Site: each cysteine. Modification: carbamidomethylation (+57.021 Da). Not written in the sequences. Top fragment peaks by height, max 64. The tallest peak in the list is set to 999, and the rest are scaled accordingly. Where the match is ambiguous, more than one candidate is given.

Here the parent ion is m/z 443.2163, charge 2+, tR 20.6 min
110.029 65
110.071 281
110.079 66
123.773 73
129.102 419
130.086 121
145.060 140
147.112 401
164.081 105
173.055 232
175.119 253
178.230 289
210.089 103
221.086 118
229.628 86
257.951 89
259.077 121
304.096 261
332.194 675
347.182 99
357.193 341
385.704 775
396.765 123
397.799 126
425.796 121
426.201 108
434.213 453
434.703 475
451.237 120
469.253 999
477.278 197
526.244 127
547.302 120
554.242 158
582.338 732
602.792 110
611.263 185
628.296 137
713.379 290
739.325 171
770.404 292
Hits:
  N[+0.9840]GMLHGQK - 99%
Mods: deamidation on N1
Elemental formula: C36H60N12O12S
Error: +0.7 ppm
Share of listed intensity explained: 74%
Backbone bonds with an ion: 7 of 7
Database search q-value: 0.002
Precursor neutral mass: 884.418 Da
Order taken from the database: none
Matched peaks:
110.029 65 unassigned
110.071 281 immonium H
110.079 66 unassigned
123.773 73 unassigned
129.102 419 y1-H2O
130.086 121 y1-NH3
145.060 140 a2
147.112 401 y1
164.081 105 unassigned
173.055 232 b2
175.119 253 unassigned
178.230 289 unassigned
210.089 103 unassigned
221.086 118 unassigned
229.628 86 unassigned
257.951 89 unassigned
259.077 121 unassigned
304.096 261 b3
332.194 675 y3
347.182 99 unassigned
357.193 341 y6++
385.704 775 y7++
396.765 123 unassigned
397.799 126 unassigned
425.796 121 unassigned
426.201 108 unassigned
434.213 453 precursor-H2O++
434.703 475 precursor-NH3++
451.237 120 unassigned
469.253 999 y4
477.278 197 unassigned
526.244 127 a5
547.302 120 unassigned
554.242 158 b5
582.338 732 y5
602.792 110 unassigned
611.263 185 b6
628.296 137 unassigned
713.379 290 y6
739.325 171 b7
770.404 292 y7

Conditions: Protein cleavage by trypsin. Instrument: Orbitrap Fusion Lumos (fragmentation by HCD).